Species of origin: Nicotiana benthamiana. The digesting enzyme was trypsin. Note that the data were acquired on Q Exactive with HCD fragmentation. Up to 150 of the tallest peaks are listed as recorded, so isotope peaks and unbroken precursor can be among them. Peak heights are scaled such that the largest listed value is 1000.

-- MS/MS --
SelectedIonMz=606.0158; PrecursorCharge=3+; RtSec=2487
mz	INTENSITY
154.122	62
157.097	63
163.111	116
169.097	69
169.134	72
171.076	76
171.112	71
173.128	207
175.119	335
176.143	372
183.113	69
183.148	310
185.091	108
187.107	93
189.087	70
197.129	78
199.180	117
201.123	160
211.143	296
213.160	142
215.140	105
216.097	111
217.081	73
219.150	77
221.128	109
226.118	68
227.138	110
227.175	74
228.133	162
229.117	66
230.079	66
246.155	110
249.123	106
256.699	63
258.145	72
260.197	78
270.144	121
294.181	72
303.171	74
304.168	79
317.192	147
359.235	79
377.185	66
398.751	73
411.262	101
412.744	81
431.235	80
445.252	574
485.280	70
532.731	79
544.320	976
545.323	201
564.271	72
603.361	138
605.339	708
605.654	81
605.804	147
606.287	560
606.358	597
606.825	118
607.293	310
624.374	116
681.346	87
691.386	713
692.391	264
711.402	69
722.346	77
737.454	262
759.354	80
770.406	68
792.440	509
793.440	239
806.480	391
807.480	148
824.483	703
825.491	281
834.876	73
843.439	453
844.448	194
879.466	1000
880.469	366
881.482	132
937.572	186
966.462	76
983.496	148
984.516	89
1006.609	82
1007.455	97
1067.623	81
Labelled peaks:
y8 879.47
y5 544.32
y6 691.39
b8 824.48
y4 445.25
y7 792.44
b8-H2O 806.48
y8 isotope 880.47
y1 175.12
int(PL-CO) 183.15
int(PL) 211.14
b8 isotope 825.49
y6 isotope 692.39
b7 737.45
y7 isotope 793.44
int(LS-CO) 173.13
y5 isotope 545.32
b9 937.57
int(VQ) 228.13
int(LS) 201.12
b8-H2O isotope 807.48
y3 317.19
int(LL-CO) 199.18
b6 624.37
y2 246.16
int(TF-CO) 221.13
int(TF) 249.12
int(PLLS) 411.26
b8++ 412.74
y8-H2O++ 431.24
int(ST-H2O) 171.08
int(LL) 227.18
a3 258.15
int(ST) 189.09
int(LS-H2O) 183.11
b2 157.10
Peptide: VGEKPLLSISTFVQAAR
Posterior probability: 99%
Modified residues: none; Share of listed intensity explained: 57%; Cleavages seen: 12 of 16; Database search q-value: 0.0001; Measured neutral mass: 1815.026 Da; Stretches of unproven order: V1-G2, E3-L6